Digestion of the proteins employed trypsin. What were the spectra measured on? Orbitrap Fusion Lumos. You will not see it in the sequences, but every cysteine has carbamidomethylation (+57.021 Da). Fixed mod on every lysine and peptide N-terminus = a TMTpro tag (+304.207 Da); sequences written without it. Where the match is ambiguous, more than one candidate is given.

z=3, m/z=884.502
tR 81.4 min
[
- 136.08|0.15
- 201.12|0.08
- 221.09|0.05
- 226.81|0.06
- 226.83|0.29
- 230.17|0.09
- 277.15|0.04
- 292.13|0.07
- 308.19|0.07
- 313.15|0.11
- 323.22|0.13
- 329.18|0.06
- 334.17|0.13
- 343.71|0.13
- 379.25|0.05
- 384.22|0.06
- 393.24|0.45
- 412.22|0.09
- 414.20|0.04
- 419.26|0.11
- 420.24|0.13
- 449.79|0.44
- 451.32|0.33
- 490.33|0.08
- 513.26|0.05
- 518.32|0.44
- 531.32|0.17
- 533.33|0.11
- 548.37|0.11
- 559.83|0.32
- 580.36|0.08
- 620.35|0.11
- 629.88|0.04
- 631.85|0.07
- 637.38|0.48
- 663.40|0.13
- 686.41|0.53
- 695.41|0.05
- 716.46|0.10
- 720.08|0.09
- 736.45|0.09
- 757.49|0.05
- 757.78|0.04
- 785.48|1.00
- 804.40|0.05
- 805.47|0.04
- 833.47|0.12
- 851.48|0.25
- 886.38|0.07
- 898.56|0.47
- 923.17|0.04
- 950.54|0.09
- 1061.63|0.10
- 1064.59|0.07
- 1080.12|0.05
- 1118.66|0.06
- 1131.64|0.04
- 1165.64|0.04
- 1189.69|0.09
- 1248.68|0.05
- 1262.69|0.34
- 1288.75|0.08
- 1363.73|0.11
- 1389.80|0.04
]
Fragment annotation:
136.08 Y immonium
201.12 internal-VT
221.09 internal-YG
277.15 internal-IY
292.13 internal-YGA
313.15 internal-PTN
329.18 internal-GAVT
334.17 internal-IYG
412.22 internal-PTNV
414.20 internal-TPTN
419.26 b1+
451.32 y1+
490.33 a2+
518.32 b2+
580.36 y2+
620.35 y3-NH3+
631.85 y9++
637.38 y3+
686.41 b4+
736.45 y4+
757.49 a5+
785.48 b5+
833.47 y5-H2O+
851.48 y5+
898.56 b6+
950.54 y6+
1061.63 b7+
1064.59 y7+
1118.66 b8+
1165.64 y8+
1189.69 b9+
1262.69 y9+
1288.75 b10+
1363.73 y10+
1389.80 b11+
Candidate: NVPAVIYGAVTPTNVS(fo)VGEK [90%]
PTMs: formylation on S16
Formula: C107[13C]14H197N25[15N]4O36
Monoisotopic mass: 2650.4827 Da
Bonds covered: 18 of 19
Source protein: Large ribosomal subunit protein bL25 (rplY, Q6MJR4)
Organism: Bdellovibrio bacteriovorus
Measured neutral mass: 2650.484 Da
Order not fixed by the main ion series: P3-A4